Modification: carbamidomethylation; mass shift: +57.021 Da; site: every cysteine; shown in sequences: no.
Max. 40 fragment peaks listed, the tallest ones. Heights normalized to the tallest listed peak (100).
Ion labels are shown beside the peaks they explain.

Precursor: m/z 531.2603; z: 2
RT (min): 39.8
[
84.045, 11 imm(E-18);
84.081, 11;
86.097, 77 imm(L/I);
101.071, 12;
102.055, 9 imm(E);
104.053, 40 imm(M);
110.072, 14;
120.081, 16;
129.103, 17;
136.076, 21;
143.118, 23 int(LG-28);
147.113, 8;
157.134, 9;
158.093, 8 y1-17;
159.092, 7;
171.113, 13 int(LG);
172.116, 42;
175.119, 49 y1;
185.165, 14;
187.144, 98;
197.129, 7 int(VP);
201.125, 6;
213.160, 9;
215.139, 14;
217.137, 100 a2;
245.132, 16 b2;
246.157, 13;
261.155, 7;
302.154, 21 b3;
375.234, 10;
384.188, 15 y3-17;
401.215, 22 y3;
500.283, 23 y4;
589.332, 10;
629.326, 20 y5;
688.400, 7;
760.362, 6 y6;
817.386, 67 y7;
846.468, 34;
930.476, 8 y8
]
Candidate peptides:
#1 MLGMEVPER - high
PTMs: none
Elemental formula: C44H76N12O14S2
Precursor mass error: +1.4 ppm
Share of listed intensity explained: 59%
Bond coverage: 7 of 8
Organism: Streptomyces peucetius
Residues the ladder does not order: P7-E8
Likely interfering peptide: TIGTVVDSIR/2 at m/z 530.81, with b2 (215.139); y3 (375.234); y5 (589.332); y6 (688.400); y8 (846.468)

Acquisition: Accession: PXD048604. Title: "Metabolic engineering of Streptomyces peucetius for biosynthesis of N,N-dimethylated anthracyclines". Taxon: Streptomyces peucetius subsp. caesius. Protease for the digest: trypsin. Spectra were acquired by HCD fragmentation; the instrument was Q Exactive HF.